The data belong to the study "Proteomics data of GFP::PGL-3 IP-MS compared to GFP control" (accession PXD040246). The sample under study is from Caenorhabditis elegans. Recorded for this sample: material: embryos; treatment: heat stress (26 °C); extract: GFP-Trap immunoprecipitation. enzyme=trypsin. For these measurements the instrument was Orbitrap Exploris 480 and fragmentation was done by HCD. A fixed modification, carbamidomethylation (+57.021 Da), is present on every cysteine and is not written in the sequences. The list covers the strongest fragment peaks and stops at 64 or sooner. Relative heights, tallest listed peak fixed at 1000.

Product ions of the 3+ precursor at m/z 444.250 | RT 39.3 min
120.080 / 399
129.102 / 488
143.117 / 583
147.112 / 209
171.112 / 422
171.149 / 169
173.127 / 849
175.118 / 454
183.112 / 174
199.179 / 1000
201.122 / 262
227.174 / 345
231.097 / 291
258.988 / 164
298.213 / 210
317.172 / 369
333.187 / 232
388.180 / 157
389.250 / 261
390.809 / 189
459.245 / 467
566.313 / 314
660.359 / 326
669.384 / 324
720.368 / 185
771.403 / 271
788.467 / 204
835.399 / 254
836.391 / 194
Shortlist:
#1 LIAVVDSPM(+15.99)ITR [99%]
Theoretical neutral mass: 1329.7326 Da
Intensity explained: 32%
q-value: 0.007
Observed mass: 1329.728 Da
Residues the ladder does not order: P8-M9, I10-T11
Peak annotations:
y1+ 175.118
a2+ 199.179
b2+ 227.174
b3+ 298.213
y5++ 317.172
y3+ 389.250
y6+ 720.368
y7+ 835.399